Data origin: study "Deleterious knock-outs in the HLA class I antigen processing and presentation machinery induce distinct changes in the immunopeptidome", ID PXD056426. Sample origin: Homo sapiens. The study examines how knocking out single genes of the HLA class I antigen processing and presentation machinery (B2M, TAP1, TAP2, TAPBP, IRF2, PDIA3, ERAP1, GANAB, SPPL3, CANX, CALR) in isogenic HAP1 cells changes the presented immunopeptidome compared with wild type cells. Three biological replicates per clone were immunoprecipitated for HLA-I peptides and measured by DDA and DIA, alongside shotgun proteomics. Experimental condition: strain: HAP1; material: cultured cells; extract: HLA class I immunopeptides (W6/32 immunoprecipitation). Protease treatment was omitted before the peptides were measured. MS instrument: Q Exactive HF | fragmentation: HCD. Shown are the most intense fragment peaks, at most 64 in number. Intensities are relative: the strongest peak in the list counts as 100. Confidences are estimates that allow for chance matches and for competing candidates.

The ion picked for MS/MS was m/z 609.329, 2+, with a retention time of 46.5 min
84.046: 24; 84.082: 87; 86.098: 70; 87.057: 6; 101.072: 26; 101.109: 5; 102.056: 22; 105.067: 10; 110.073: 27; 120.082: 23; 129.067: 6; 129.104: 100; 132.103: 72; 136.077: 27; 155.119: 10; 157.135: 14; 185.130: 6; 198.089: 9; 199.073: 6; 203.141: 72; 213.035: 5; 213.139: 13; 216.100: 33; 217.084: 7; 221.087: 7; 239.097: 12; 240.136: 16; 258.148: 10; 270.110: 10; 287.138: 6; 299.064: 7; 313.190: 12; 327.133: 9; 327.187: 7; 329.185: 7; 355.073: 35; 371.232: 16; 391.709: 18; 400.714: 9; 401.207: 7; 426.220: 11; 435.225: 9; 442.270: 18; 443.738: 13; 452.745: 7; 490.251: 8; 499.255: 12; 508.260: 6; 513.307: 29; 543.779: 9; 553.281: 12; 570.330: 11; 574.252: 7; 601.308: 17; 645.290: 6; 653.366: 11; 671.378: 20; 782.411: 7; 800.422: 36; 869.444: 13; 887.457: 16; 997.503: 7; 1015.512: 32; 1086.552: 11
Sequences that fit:
* KELAAGTESQAL [99%]
Modified residues: none; Backbone bonds with an ion: 10 of 11; Species: Homo sapiens; Precursor neutral mass: 1216.643 Da
Peak assignments: 132.10 (y1) | 203.14 (y2) | 258.15 (b2) | 371.23 (b3) | 442.27 (b4) | 513.31 (b5) | 570.33 (b6) | 671.38 (b7) | 800.42 (b8) | 400.71 (b8++) | 887.46 (b9) | 1015.51 (b10) | 508.26 (b10++) | 1086.55 (b11) | 543.78 (b11++) | 185.13 (y2-H2O) | 313.19 (y3-H2O) | 401.21 (y4-NH3) | 240.14 (b2-H2O) | 653.37 (b7-H2O) | 327.19 (b7-H2O++) | 782.41 (b8-H2O) | 391.71 (b8-H2O++) | 869.44 (b9-H2O) | 435.23 (b9-H2O++) | 997.50 (b10-H2O) | 499.26 (b10-H2O++) | 101.11 (a1) | 129.07 (internal AG) | 198.09 (internal SQ-H2O) | 199.07 (internal ES-H2O) | 216.10 (internal SQ) | 217.08 (internal ES) | 287.14 (internal SQA) | 84.05 (E-H2O immonium) | 84.08 (K-NH3 immonium) | 86.10 (L/I immonium) | 101.07 (Q immonium) | 102.06 (E immonium)